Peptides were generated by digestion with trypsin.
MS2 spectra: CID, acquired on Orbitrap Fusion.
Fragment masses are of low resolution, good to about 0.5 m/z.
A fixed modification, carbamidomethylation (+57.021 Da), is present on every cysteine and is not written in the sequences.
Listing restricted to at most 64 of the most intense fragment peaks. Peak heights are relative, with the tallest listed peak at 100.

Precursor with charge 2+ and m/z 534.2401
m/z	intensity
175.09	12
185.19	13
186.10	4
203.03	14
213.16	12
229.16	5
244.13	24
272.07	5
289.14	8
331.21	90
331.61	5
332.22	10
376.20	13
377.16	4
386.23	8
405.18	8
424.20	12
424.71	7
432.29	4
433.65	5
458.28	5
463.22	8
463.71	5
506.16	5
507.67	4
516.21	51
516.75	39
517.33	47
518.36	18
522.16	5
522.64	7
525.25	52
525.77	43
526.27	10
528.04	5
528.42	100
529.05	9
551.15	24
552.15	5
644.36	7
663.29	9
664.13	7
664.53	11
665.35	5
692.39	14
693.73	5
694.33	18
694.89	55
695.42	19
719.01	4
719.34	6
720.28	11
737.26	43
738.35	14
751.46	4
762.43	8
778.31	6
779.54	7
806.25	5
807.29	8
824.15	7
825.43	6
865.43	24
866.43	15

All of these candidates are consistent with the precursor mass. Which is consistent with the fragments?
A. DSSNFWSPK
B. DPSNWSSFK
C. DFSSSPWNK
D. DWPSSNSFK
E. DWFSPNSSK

A. The b and y ions that match come to 12 for A, 1 for B, 1 for C, 0 for D and 0 for E.

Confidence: very strong, 99%
Fragment matches:
m/z 244.13: y2 +PK
m/z 331.21: y3 +S
m/z 778.31: y6 +NFW
m/z 865.43: y7 +S
m/z 203.03: b2 +DS
m/z 551.15: b5 +SNF
m/z 737.26: b6 +W
m/z 824.15: b7 +S
m/z 424.20: y7-H2O++
m/z 272.07: b3-H2O
m/z 386.23: b4-H2O
m/z 719.34: b6-H2O
m/z 720.28: b6-NH3
m/z 806.25: b7-H2O
m/z 807.29: b7-NH3
m/z 175.09: a2
m/z 525.25: precursor-H2O++
m/z 552.15: b5 iso1
m/z 738.35: b6 iso1
m/z 866.43: y7 iso1